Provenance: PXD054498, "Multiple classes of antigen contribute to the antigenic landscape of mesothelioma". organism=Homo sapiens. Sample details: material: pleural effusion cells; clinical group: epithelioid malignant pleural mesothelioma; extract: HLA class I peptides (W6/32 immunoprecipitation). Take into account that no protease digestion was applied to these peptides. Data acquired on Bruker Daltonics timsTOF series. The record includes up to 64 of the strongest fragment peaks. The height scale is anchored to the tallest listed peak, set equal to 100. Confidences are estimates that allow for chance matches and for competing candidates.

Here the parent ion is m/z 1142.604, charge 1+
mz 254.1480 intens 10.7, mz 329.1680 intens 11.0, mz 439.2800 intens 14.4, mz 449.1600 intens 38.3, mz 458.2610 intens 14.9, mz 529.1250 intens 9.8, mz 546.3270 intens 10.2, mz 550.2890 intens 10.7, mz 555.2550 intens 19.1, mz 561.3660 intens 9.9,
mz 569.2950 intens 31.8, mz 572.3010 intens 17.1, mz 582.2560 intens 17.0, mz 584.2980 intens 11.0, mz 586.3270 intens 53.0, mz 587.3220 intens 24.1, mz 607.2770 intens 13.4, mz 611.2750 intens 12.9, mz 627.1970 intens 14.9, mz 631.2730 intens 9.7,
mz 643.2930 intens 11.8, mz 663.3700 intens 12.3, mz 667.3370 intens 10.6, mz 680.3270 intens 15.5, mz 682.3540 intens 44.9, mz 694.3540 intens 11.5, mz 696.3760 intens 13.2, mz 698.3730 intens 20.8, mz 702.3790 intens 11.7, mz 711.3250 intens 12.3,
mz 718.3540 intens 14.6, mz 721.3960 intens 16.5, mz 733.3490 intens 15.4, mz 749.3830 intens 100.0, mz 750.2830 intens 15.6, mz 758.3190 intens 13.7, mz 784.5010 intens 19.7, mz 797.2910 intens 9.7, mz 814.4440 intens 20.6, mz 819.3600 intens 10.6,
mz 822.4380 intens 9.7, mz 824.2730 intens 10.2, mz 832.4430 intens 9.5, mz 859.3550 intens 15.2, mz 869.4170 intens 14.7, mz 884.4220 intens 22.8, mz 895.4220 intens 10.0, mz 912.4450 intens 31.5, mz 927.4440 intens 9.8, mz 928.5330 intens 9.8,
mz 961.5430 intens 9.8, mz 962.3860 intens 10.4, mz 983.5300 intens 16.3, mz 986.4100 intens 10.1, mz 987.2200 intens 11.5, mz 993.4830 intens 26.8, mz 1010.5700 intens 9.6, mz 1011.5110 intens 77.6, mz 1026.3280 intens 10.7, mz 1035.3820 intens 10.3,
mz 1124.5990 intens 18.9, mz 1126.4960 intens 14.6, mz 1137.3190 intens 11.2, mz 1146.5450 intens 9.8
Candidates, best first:
#1 DTIKQYYVL - confident, 99%
Mods: none; Chemical formula: C54H83N11O16; Intensity explained: 28%; Cleavages seen: 4 of 8; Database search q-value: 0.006; Precursor neutral mass: 1141.597 Da
Fragment ions:
458.2610,b4
749.3830,b6
912.4450,b7
1011.5110,b8
569.2950,b5-NH3
895.4220,b7-NH3
721.3960,a6
983.5300,a8
1124.5990,parent-H2O